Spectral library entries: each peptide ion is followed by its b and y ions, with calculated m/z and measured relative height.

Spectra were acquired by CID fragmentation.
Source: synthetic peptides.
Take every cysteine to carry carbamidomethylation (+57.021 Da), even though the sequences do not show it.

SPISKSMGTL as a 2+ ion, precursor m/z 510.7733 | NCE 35
185.092	12	b2
233.150	5	y2
290.171	3	y3
298.176	23	b3
385.208	12	b4
418.731	32	y8^2
421.212	3	y4
445.226	55	b9^2
467.257	54	y9^2
600.335	3	b6
636.339	24	y6
723.371	100	y7
731.376	11	b7
788.397	7	b8
836.455	44	y8
889.445	19	b9

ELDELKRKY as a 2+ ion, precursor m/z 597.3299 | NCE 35
182.081	1	y1
243.134	1	b2
310.176	4	y2
354.232	5	y5^2
358.161	3	b3
418.753	13	y6^2
442.745	7	b7^2
466.277	13	y3
476.267	16	y7^2
487.203	9	b4
506.793	100	b8^2
532.809	12	y8^2
707.456	11	y5
836.499	7	y6
884.484	4	b7
951.526	6	y7
1012.579	1	b8

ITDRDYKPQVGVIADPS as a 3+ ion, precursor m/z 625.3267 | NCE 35
203.103	4	y2
601.319	1	y6
686.865	2	b12^2
743.407	4	b13^2
778.925	10	b14^2
836.439	100	b15^2

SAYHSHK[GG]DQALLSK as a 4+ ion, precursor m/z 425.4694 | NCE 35
147.113	2	y1
159.076	5	b2
174.118	2	y3^2
230.660	4	y4^2
234.145	8	y2
322.140	2	b3
330.208	2	y6^2
342.148	3	b6^2
347.229	57	y3
385.216	3	y9^3
387.721	2	y7^2
390.176	3	b9^3
414.226	17	y10^3
451.550	35	b11^3
460.313	27	y4
463.217	1	b7^2
489.244	6	b12^3
508.790	16	y8^2
514.267	100	y12^3
518.255	2	b13^3
520.731	4	b8^2
531.350	5	y5
537.946	12	y13^3
577.320	2	y9^2
584.760	7	b9^2
620.836	31	y10^2
659.409	1	y6
676.821	10	b11^2

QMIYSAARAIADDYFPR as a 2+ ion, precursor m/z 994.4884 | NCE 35
373.190	2	b3
419.240	2	y3
582.303	100	y4
683.349	1	y12^2
694.323	1	b6
697.330	78	y5
726.865	2	y13^2
765.360	2	b7
808.397	2	y14^2
812.357	4	y6
858.906	1	b15^2
864.939	2	y15^2
883.394	6	y7
921.461	6	b8
930.459	6	y16^2
1067.516	8	y9
1105.582	4	b10
1176.619	3	b11
1291.646	69	b12
1294.654	2	y11
1406.673	66	b13
1569.737	2	b14
1716.805	4	b15
1813.858	1	b16

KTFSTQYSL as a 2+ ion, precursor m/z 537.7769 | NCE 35
219.134	30	y2
230.150	4	b2
377.218	13	b3
382.197	25	y3
428.714	6	b7^2
464.250	14	b4
472.230	100	b8^2
510.256	24	y4
565.298	22	b5
611.304	10	y5
693.357	44	b6
698.336	13	y6
845.404	12	y7
856.420	77	b7
943.452	67	b8
946.452	4	y8

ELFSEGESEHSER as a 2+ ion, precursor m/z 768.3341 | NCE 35
243.134	9	b2
304.162	3	y2
372.667	6	y6^2
390.202	6	b3
391.194	18	y3
437.188	3	y7^2
465.699	9	y8^2
528.253	39	y4
530.221	6	y9^2
573.737	30	y10^2
606.277	6	b5
616.757	3	b11^2
647.271	100	y11^2
657.295	18	y5
663.298	6	b6
703.813	91	y12^2
744.327	58	y6
792.341	6	b7
873.370	15	y7
930.391	97	y8
1008.416	3	b9
1059.434	33	y9
1145.475	15	b10
1146.466	45	y10
1232.507	6	b11
1293.534	12	y11
1361.549	9	b12

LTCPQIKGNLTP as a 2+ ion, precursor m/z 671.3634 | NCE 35
217.118	4	y2
330.202	2	y3
375.170	4	b3
506.766	7	b9^2
563.308	4	b10^2
564.298	17	y10^2
600.281	9	b5
613.832	100	b11^2
614.821	4	y11^2
629.362	7	y6
713.365	22	b6
841.460	1	b7
967.557	13	y9
1012.524	4	b9
1125.609	11	b10
1127.588	1	y10
1226.656	15	b11

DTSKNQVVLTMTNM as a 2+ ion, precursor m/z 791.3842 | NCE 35
264.101	6	y2
365.149	17	y3
432.209	2	b4
493.269	1	b9^2
496.189	21	y4
543.793	9	b10^2
546.252	4	b5
597.237	51	y5
609.313	3	b11^2
639.831	2	y11^2
659.837	28	b12^2
674.310	9	b6
683.347	13	y12^2
710.321	85	y6
716.859	24	b13^2
733.871	11	y13^2
773.379	78	b7
809.390	30	y7
872.447	100	b8
908.458	9	y8
985.531	92	b9
1036.517	1	y9
1086.579	44	b10
1150.559	4	y10
1217.620	24	b11
1318.667	15	b12

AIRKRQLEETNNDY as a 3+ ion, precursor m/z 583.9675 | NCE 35
182.081	3	y1
297.108	3	y2
498.309	2	b8^2
562.830	5	b9^2
613.354	2	b10^2
670.376	7	b11^2
727.397	29	b12^2
784.911	100	b13^2

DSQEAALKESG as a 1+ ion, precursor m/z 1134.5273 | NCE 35
420.209	12	y4
460.167	2	b4
531.205	4	b5
533.293	14	y5
602.242	28	b6
604.330	11	y6
675.367	10	y7
715.326	49	b7
804.410	5	y8
843.421	5	b8
932.468	2	y9
972.463	100	b9
1019.500	41	y10
1059.495	44	b10

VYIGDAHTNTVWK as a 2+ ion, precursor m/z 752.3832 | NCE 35
263.139	8	b2
333.192	18	y2
376.223	2	b3
432.261	3	y3
433.245	2	b4
443.233	2	y7^2
478.751	7	y8^2
486.233	1	b9^2
533.308	5	y4
536.265	4	y9^2
548.271	3	b5
564.775	25	y10^2
619.309	4	b6
621.317	100	y11^2
647.351	9	y5
679.330	5	b12^2
702.849	28	y12^2
857.415	6	b8
885.458	28	y7
956.495	24	y8
971.458	4	b9
1071.522	11	y9
1072.506	9	b10
1128.543	40	y10
1171.574	18	b11
1241.627	16	y11
1357.654	11	b12